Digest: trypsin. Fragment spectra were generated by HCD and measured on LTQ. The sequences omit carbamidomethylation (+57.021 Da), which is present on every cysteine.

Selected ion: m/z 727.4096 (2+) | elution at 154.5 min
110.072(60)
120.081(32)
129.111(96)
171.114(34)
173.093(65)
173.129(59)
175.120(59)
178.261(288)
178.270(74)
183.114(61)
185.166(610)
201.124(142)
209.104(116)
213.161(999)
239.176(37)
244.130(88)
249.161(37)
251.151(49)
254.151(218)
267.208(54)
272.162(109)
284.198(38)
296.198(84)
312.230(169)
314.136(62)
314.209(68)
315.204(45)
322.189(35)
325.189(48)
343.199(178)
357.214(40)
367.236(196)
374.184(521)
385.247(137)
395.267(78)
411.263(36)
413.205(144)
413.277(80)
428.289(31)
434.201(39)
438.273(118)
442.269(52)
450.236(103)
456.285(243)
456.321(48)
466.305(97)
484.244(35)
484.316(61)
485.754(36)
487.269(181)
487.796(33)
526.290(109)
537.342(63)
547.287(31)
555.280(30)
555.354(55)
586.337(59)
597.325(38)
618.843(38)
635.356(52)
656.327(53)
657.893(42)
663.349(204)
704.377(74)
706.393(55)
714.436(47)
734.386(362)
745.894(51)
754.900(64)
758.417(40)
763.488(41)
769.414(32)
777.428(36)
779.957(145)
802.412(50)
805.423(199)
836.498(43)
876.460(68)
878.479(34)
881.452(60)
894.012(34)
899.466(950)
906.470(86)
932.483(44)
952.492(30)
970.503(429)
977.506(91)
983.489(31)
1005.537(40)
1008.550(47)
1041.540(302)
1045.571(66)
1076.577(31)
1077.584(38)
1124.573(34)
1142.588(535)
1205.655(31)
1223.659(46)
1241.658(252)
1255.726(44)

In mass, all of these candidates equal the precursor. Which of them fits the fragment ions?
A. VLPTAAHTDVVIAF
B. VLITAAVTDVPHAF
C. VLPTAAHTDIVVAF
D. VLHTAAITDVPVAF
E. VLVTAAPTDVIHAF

VLVTAAPTDVIHAF (E). Number of matched b and y ions: 5 for A, 3 for B, 4 for C, 2 for D and 16 for E.

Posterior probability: 99%
Peak assignments: 213.161 b2, 899.466 y8, 185.166 a2, 1142.588 y11, 374.184 y3, 970.503 y9, 1041.540 y10, 1241.658 y12, 254.151 int(VTA-H2O), 663.349 int(PTDVIH), 487.269 y4, 343.199 int(VTAA), 312.230 b3, 413.205 int(PTDV), 201.124 int(VT), 385.247 int(LVTA), 209.104 int(HA), 526.290 int(PTDVI), 272.162 int(VTA), 450.236 y8²⁺, 466.305 b5-H2O, 244.130 int(TAA), 296.198 int(LVT-H2O), 413.277 b4, 395.267 b4-H2O, 314.209 int(LVT), 173.093 int(TA), 537.342 b6-H2O, 314.136 int(PTD), 484.316 b5, 183.114 int(VT-H2O), 110.072 immonium H, 881.452 y8-H2O, 586.337 y5, 173.129 int(VT-CO), 555.354 b6, 802.412 y7, 251.151 int(IH), 456.321 a5, 485.754 y9²⁺, 322.189 int(IHA), 1124.573 y11-H2O, 120.081 immonium F, 952.492 y9-H2O